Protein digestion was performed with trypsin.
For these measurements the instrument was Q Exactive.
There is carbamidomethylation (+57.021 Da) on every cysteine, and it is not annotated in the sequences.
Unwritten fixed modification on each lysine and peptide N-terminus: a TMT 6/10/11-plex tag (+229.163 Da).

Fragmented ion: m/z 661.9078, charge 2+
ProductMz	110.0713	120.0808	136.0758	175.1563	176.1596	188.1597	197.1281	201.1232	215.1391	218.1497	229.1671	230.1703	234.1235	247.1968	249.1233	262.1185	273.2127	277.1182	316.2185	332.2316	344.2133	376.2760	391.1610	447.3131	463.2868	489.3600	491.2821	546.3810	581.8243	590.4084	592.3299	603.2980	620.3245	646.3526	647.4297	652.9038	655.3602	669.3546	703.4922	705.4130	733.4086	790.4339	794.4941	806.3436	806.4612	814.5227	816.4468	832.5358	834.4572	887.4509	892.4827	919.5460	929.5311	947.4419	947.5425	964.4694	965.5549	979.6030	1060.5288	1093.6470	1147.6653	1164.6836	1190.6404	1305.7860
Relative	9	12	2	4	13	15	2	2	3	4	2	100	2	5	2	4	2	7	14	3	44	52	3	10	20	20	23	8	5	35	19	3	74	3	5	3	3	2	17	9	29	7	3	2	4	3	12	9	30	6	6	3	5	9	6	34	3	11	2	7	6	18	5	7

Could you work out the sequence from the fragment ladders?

The neutral mass calculated from the precursor m/z 661.9078 and charge 2+ is 1321.801 Da.

y ions read from the C-terminal end; the starting point is water plus a proton (19.018):
y1 376.2760: +357.2582 = K(+229.16)
y2 489.3600: +113.0840 = L/I
y3 590.4084: +101.0484 = T
y4 703.4922: +113.0838 = L/I
y5 832.5358: +129.0436 = E
y6 979.6030: +147.0672 = F
Mass difference, last y ion to MH+: 343.21 = N with the terminal +229.16

b ladder (N-terminus first), start = proton (1.007):
b1 344.2133: +343.2060 = N with the terminal +229.16
b2 491.2821: +147.0688 = F
b3 620.3245: +129.0424 = E
b4 733.4086: +113.0841 = L/I
b5 834.4572: +101.0486 = T
b6 947.5425: +113.0853 = L/I
From the last b ion up to MH+ less water: 357.26 = K(+229.16)

Match = NFEITIK, mass (calc.) = 1321.801 Da. The mass differences alone cannot distinguish L from I.

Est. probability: 0.99
Fragment assignments: 230.1703 is cleaved tag; 620.3245 is b3; 376.2760 is y1; 344.2133 is b1; 590.4084 is y3; 834.4572 is b5; 733.4086 is b4; 491.2821 is b2; 489.3600 is y2; 463.2868 is a2; 592.3299 is a3; 703.4922 is y4; 316.2185 is a1; 816.4468 is b5-H2O; 120.0808 is imm F; 979.6030 is y6; 832.5358 is y5; 705.4130 is a4; 277.1182 is int. FE; 947.5425 is b6; 929.5311 is b6-H2O; 806.4612 is a5; 814.5227 is y5-H2O; 603.2980 is b3-NH3; 919.5460 is a6; 215.1391 is int. IT; 652.9038 is precursor-H2O++; 249.1233 is int. FE-CO; 197.1281 is int. IT-H2O